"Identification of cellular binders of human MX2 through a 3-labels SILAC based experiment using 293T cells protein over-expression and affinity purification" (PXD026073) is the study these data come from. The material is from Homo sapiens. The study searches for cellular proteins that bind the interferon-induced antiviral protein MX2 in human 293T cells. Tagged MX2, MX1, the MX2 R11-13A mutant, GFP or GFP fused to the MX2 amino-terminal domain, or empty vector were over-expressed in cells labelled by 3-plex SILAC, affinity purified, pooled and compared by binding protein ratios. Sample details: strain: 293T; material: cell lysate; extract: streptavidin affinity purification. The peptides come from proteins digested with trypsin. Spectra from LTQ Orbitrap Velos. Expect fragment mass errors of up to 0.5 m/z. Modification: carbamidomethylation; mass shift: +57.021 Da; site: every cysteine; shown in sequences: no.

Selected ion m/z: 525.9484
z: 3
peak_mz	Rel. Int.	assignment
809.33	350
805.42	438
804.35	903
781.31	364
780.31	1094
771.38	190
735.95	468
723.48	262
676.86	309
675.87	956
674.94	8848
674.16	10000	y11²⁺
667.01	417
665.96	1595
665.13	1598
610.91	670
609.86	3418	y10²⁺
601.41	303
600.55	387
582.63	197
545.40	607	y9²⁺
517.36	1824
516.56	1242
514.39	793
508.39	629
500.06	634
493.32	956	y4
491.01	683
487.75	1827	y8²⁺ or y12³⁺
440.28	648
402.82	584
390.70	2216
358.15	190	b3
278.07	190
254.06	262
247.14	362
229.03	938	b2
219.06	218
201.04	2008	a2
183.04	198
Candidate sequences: {"DLEEDHACIPIK[+4.0251]K[+4.0251]": "75%"}
Observed mass: 1574.823 Da